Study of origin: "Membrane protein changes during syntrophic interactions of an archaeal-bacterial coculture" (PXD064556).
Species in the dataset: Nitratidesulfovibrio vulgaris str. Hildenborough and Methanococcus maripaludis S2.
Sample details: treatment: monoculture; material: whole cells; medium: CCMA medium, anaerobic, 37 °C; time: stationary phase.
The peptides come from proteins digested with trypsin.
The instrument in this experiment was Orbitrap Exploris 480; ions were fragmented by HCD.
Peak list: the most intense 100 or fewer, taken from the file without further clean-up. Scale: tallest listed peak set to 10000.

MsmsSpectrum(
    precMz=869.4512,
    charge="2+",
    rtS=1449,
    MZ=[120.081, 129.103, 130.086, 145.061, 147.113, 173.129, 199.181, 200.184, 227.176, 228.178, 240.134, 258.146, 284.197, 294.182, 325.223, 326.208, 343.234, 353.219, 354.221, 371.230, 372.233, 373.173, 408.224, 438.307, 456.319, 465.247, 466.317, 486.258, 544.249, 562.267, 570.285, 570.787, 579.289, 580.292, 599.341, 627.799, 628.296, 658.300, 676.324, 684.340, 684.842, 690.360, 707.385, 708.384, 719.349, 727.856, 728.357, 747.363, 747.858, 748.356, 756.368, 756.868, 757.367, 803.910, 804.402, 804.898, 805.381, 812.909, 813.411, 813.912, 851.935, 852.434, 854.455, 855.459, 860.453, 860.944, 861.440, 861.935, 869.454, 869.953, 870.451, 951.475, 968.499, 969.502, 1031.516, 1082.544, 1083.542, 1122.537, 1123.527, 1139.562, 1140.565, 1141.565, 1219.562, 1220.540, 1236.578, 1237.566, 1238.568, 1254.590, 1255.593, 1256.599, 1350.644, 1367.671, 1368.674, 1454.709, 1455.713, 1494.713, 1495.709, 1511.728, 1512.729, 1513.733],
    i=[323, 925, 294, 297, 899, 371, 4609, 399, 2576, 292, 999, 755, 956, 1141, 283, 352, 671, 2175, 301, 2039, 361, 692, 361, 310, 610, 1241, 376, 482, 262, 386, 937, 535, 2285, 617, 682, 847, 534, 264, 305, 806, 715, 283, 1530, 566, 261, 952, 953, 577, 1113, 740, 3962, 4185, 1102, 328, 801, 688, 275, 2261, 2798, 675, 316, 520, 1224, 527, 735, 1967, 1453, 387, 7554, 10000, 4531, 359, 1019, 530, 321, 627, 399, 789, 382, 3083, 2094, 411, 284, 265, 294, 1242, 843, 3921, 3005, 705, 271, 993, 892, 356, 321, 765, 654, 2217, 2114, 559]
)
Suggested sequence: ILGSIDGNNFKNGNFK (prob. 99%)
Mods: none | Molecular formula: C77H120N22O24 | Monoisotopic mass: 1736.8846 Da | Mass error: +1.9 ppm | Share of listed intensity explained: 95% | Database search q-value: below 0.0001 | Protein: Aspartate-semialdehyde dehydrogenase (asd, Q6LXG0) | Protein's organism: Methanococcus maripaludis
Marked peaks: 120.081 -> imm F | 129.103 -> y1-H2O | 130.086 -> y1-NH3 | 145.061 -> internal GS | 147.113 -> y1 | 199.181 -> a2 | 200.184 -> a2 iso1 | 227.176 -> b2 | 228.178 -> b2 iso1 | 240.134 -> internal LGS-H2O | 258.146 -> internal LGS | 284.197 -> b3 | 294.182 -> y2 | 343.234 -> a4 | 353.219 -> b4-H2O | 354.221 -> b4-H2O iso1 | 371.230 -> b4 | 372.233 -> b4 iso1 | 373.173 -> internal GSID | 408.224 -> y3 | 465.247 -> y4 | 562.267 -> y5-NH3 | 570.285 -> y10++ | 570.787 -> y10++ iso1 | 579.289 -> y5 | 580.292 -> y5 iso1 | 599.341 -> b6 | 627.799 -> y11++ | 628.296 -> y11++ iso1 | 684.340 -> y12++ | 684.842 -> y12++ iso1 | 690.360 -> y6-NH3 | 707.385 -> y6 | 708.384 -> y6 iso1 | 719.349 -> y13-NH3++ | 727.856 -> y13++ | 728.357 -> y13++ iso1 | 747.363 -> y14-H2O++ | 747.858 -> y14-NH3++ | 748.356 -> y14-NH3++ iso1 | 756.368 -> y14++ | 756.868 -> y14++ iso1 | 757.367 -> y14++ iso2 | 803.910 -> y15-H2O++ | 804.402 -> y15-NH3++ | 804.898 -> y15-NH3++ iso1 | 812.909 -> y15++ | 813.411 -> y15++ iso1 | 813.912 -> y15++ iso2 | 854.455 -> y7 | 855.459 -> y7 iso1 | 860.453 -> prec-H2O++ | 860.944 -> prec-NH3++ | 861.440 -> prec-NH3++ iso1 | 861.935 -> prec-NH3++ iso2 | 869.454 -> prec++ | 869.953 -> prec++ iso1 | 870.451 -> prec++ iso2 | 951.475 -> y8-NH3 | 968.499 -> y8 | 969.502 -> y8 iso1 | 1031.516 -> b10 | 1082.544 -> y9 | 1083.542 -> y9 iso1 | 1122.537 -> y10-NH3 | 1139.562 -> y10 | 1140.565 -> y10 iso1 | 1141.565 -> y10 iso2 | 1236.578 -> y11-H2O | 1237.566 -> y11-NH3 | 1238.568 -> y11-NH3 iso1 | 1254.590 -> y11 | 1255.593 -> y11 iso1 | 1256.599 -> y11 iso2 | 1350.644 -> y12-NH3 | 1367.671 -> y12 | 1368.674 -> y12 iso1 | 1454.709 -> y13 | 1455.713 -> y13 iso1 | 1494.713 -> y14-NH3 | 1495.709 -> y14-NH3 iso1 | 1511.728 -> y14 | 1512.729 -> y14 iso1 | 1513.733 -> y14 iso2